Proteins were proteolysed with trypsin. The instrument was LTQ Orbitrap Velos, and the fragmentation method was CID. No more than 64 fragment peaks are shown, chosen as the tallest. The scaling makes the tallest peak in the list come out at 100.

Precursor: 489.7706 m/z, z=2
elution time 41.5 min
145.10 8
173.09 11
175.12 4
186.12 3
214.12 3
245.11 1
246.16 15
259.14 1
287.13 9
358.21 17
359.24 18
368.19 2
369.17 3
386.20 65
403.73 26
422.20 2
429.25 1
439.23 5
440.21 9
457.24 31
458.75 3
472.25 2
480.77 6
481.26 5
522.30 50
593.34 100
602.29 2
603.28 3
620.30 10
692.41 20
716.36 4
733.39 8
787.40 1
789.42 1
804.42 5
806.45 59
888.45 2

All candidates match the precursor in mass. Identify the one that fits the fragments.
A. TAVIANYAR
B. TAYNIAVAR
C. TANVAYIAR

C, TANVAYIAR. Matched b and y fragment ions: 7 for A, 7 for B and 15 for C.

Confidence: 99%
Annotation: 145.10 is a2; 173.09 is b2; 175.12 is y1; 186.12 is int NV-CO; 214.12 is int NV; 246.16 is y2; 259.14 is a3; 287.13 is b3; 358.21 is a4; 359.24 is y3; 368.19 is b4-H2O; 369.17 is b4-NH3; 386.20 is b4; 403.73 is y7++; 429.25 is a5; 439.23 is b5-H2O; 440.21 is b5-NH3; 457.24 is b5; 480.77 is precursor-H2O++; 481.26 is precursor-NH3++; 522.30 is y4; 593.34 is y5; 602.29 is b6-H2O; 603.28 is b6-NH3; 620.30 is b6; 692.41 is y6; 716.36 is b7-NH3; 733.39 is b7; 787.40 is b8-NH3; 789.42 is y7-NH3; 804.42 is b8; 806.45 is y7